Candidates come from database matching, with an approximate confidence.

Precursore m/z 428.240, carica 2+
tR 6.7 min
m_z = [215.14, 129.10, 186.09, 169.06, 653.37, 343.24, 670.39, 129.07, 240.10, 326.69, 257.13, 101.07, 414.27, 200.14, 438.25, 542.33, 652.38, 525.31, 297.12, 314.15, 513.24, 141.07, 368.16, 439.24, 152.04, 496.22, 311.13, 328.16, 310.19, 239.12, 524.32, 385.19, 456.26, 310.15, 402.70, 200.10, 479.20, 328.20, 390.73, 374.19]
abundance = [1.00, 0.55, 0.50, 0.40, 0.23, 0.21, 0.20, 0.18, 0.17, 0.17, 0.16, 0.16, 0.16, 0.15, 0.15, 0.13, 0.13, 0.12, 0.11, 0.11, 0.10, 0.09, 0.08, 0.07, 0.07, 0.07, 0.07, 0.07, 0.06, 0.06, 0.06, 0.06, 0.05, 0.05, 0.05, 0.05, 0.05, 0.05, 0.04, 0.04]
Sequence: GQQQAKPV [0.99]
Cleavages seen: 5 of 7
Observed mass: 854.465 Da
Specificity: one end was not made by the enzyme
Order taken from the database: G1-Q2, P7-V8
Marked peaks: {"215.14": "y2", "186.09": "b2", "169.06": "b2-NH3", "653.37": "y6-NH3", "343.24": "y3", "670.39": "y6", "257.13": "internal QQ", "101.07": "imm Q", "414.27": "y4", "200.14": "internal AK", "542.33": "y5", "525.31": "y5-NH3", "297.12": "b3-NH3", "314.15": "b3", "513.24": "b5", "496.22": "b5-NH3", "385.19": "internal QQQ", "456.26": "internal QQAK", "200.10": "internal QA", "328.20": "internal QAK"}

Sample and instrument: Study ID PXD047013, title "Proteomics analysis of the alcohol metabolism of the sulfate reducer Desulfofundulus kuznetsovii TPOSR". Sampled organism(s): Desulfofundulus sp. TPOSR. Sample details: strain: TPOSR (DSM 110707); genome: GCF_011393055.1; material: cells; treatment: methanol (20 mM) as electron donor; time: mid-exponential phase. The digesting enzyme was trypsin. Fragmentation: HCD; instrument: Orbitrap Exploris 480.